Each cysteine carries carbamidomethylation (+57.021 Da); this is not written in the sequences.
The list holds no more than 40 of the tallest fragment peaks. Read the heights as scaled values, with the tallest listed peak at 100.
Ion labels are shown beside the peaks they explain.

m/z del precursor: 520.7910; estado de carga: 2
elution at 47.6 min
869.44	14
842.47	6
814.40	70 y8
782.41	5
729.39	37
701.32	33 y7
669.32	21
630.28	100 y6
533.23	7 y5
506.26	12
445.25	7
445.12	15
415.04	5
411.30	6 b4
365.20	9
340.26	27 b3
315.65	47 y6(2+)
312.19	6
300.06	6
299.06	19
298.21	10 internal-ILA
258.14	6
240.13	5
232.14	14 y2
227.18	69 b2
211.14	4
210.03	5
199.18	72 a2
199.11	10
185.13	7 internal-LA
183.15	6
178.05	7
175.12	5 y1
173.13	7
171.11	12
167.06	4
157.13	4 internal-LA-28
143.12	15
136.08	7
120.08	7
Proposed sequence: LILAPGEDGR (confidence 0.99)
Mods: none; Chemical formula: C45H77N13O15; Explained intensity: 65%; Backbone bonds with an ion: 6 of 9; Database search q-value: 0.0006; Source protein: Neurofascin (Nfasc, P97685); Protein positions: 346-355; Taxon: Rattus norvegicus; Observed mass: 1039.567 Da; Specificity: one end was not made by the enzyme; Order not shown by the fragments: G6-D8

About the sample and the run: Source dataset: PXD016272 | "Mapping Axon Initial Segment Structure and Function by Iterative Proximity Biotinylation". Source organism: Rattus norvegicus. The sample: strain: Sprague-Dawley; material: primary hippocampal neurons; extract: streptavidin pull-down of biotinylated proteins. Protease: trypsin. Fragmentation used: HCD.